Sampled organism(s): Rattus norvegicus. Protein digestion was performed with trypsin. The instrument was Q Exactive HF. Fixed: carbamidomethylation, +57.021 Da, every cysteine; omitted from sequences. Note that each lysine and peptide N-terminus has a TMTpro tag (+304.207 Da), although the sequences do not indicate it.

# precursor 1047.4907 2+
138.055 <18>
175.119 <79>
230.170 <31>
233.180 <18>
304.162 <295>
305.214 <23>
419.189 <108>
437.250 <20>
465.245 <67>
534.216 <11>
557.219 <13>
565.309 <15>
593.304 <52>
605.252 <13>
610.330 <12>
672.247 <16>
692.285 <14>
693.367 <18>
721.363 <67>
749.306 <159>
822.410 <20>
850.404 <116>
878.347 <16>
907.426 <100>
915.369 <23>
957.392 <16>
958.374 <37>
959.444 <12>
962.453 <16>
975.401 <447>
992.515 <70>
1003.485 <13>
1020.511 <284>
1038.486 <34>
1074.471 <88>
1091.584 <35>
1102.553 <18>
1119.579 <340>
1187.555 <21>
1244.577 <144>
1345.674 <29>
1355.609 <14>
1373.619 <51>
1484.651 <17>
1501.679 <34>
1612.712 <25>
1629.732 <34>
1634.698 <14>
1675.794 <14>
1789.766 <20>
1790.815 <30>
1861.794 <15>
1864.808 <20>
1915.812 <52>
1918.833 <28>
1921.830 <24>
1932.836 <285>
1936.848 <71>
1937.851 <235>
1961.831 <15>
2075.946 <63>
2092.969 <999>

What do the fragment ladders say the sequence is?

Precursor m/z 1047.4907, charge 2+, neutral mass 2092.967 Da.

y series from the C-terminal end, starting value H2O + H+ (19.018):
y1 175.119: +156.101 = R
y2 304.162: +129.043 = E
y3 419.189: +115.027 = D
y4 534.216: +115.027 = D
y5 605.252: +71.036 = A
y6 692.285: +87.033 = S
y7 749.306: +57.021 = G
y8 878.347: +129.041 = E
y9 975.401: +97.054 = P
y10 1074.471: +99.070 = V
y11 1187.555: +113.084 = L/I
y12 1244.577: +57.022 = G
y13 1373.619: +129.042 = E
y14 1501.679: +128.060 = Q
y15 1629.732: +128.053 = Q
Final y -> MH+: 464.24 = C(+57.02) with the terminal +304.21

b series, read from the N-terminus, starting from a proton (1.007):
b1 465.245: +464.238 = C(+57.02) with the terminal +304.21
b2 593.304: +128.059 = Q
b3 721.363: +128.059 = Q
b4 850.404: +129.041 = E
b5 907.426: +57.022 = G
b6 1020.511: +113.085 = L/I
b7 1119.579: +99.068 = V
b9 1345.674: +226.095 = perhaps E + P (order unknown)
b? 1675.794: +330.120 = residues left unassigned
b? 1790.815: +115.021 = D
From the final b ion to the whole peptide (MH+ minus water): 285.15 = perhaps E + R, or V + W (order unknown)

The sequence assigned to this spectrum is CQQEGLVPEGSADDER, and its computed mass is 2092.966 Da. The steps do not tell L from I, so the letters chosen there are not shown by the ladders.

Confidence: confident, 99%
Explained peaks:
- y9, 975.401
- b7, 1119.579
- y2, 304.162
- b6, 1020.511
- y7, 749.306
- y12, 1244.577
- b4, 850.404
- y3, 419.189
- b5, 907.426
- y10, 1074.471
- y1, 175.119
- a6, 992.515
- b1, 465.245
- b3, 721.363
- b2, 593.304
- y13, 1373.619
- y9-NH3, 958.374
- a7, 1091.584
- y14, 1501.679
- p-H2O 2+, 1038.486
- y15, 1629.732
- b14, 1790.815
- b9, 1345.674
- y15-NH3, 1612.712
- cleaved tag, 305.214
- y11, 1187.555
- a4, 822.410
- a1, 437.250
- b7-NH3, 1102.553
- a3, 693.367
- y14-NH3, 1484.651
- y9-H2O, 957.392
- y8, 878.347
- a2, 565.309
- y6, 692.285
- y13-H2O, 1355.609
- b13, 1675.794
- internal PEGSAD, 557.219
- b6-NH3, 1003.485
- y5, 605.252
- y4, 534.216